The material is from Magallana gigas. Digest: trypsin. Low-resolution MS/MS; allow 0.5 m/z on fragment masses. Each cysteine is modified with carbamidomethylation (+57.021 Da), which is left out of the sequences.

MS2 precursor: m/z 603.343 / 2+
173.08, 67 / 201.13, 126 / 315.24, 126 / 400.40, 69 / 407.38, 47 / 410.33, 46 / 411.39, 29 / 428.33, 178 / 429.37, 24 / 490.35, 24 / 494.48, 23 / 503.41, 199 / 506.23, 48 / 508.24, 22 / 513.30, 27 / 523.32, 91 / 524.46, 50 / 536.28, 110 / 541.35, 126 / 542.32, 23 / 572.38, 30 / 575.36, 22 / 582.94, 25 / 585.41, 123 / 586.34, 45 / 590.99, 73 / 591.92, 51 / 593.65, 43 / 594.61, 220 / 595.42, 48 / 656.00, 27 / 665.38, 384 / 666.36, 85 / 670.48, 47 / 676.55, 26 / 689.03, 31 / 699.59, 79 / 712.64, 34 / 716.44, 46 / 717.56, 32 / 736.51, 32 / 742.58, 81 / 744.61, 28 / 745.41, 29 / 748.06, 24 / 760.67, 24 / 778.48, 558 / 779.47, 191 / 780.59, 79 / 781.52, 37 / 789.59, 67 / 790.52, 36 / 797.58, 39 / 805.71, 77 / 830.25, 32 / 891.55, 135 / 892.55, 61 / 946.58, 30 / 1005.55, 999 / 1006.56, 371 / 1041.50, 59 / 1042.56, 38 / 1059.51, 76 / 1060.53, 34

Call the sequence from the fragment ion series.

Given a precursor m/z of 603.343 and a charge of 2+, the neutral mass equals 1204.671 Da.

y ladder from the C-terminus, baseline water + proton = 19.018:
y(n) 407.38: +388.36 = a gap, not read here
y(n) 536.28: +128.90 = E
y(n) 665.38: +129.10 = E
y(n) 778.48: +113.10 = L/I
y(n) 891.55: +113.07 = L/I
y(n) 1005.55: +114.00 = N
Delta mass, final y ion to intact peptide (MH+): 200.13 = a gap that fits A + E, or L/I + S, or T + V (order open)

For the b series, read from the N-terminus and start from a proton (1.007):
b2 201.13: +200.12 = a gap that fits A + E, or L/I + S, or T + V (order open)
b3 315.24: +114.11 = N
b4 428.33: +113.09 = L/I
b5 541.35: +113.02 = L/I
b6 670.48: +129.13 = E
b8 946.58: +276.10 = a gap that fits E + F, or E + M(+15.99), or L/I + Y (order open)
b9 1059.51: +112.93 = L/I
MH+ less water exceeds the last b ion by 128.16, corresponding to K/Q

The complement of y 407.38 lies 147.27 from b 946.58: F

Combined: (200.12 Da)NLLEEFL(K/Q). These steps give only the mass of each gap. L is written for L/I.

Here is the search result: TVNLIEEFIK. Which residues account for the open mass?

- TV: calculated 200.116, observed 200.12
The whole peptide comes to 1204.670 Da, against 1204.671 measured.

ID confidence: 99%
Assigned peaks: y8 1005.55, y6 778.48, y5 665.38, y8 iso1 1006.56, precursor-18^2 594.61, y8^2 503.41, y6 iso1 779.47, b4 428.33, y7 891.55, b3 315.24, b5 541.35, b2 201.13, y4 536.28, b5-18 523.32, y5 iso1 666.36, b9 1059.51, a2 173.08, y7 iso1 892.55, b9-18 1041.50, y3 407.38, b6 670.48, b4-18 410.33, b9 iso1 1060.53, b8 946.58, b4 iso1 429.37, b5 iso1 542.32